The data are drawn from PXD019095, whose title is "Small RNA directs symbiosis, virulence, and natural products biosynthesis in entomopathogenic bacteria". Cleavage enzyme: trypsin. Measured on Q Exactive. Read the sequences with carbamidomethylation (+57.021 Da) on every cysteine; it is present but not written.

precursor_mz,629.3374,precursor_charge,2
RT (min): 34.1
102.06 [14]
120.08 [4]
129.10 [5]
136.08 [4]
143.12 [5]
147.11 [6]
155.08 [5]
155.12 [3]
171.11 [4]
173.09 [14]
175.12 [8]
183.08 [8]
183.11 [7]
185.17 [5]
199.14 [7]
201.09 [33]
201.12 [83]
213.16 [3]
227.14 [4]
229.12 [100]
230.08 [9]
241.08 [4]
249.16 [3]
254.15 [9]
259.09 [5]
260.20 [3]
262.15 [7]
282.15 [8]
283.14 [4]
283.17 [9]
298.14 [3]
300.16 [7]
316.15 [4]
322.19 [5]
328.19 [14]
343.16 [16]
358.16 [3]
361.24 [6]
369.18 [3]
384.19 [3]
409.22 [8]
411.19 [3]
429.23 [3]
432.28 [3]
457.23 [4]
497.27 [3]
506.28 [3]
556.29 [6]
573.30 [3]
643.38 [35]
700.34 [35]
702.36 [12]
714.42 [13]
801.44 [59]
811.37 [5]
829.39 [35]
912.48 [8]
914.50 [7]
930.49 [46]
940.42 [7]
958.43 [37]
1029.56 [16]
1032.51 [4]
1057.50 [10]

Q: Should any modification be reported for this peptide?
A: Nope.

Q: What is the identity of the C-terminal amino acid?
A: Lysine, K.

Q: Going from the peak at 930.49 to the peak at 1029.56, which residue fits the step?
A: It works out to 99.07, which fits valine (V) (residue mass 99.07).

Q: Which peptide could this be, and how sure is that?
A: {"DLVESAPNATLK": "99%"}

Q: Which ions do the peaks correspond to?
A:
m/z 102.06: Imm-E
m/z 129.10: y1-H2O
m/z 147.11: y1
m/z 155.08: int AT-H2O
m/z 173.09: int AT
m/z 185.17: int LV-CO
m/z 201.12: a2
m/z 213.16: int LV
m/z 229.12: b2
m/z 260.20: y2
m/z 283.14: int APN
m/z 298.14: int VES-H2O
m/z 316.15: int VES
m/z 322.19: y6++
m/z 328.19: b3
m/z 361.24: y3
m/z 384.19: int PNAT
m/z 429.23: a4
m/z 432.28: y4
m/z 457.23: b4
m/z 497.27: int PNATL
m/z 506.28: y10-H2O++
m/z 643.38: y6
m/z 714.42: y7
m/z 801.44: y8
m/z 912.48: y9-H2O
m/z 930.49: y9
m/z 1029.56: y10
Probable second peptide in the scan: EAVEEGSFFSR (2+, m/z 629.29): y1 175.12, b2 201.09, y2 262.15, b3 300.16, y3 409.22, y4 556.29, y6 700.34, y7 829.39, y8 958.43, y9 1057.50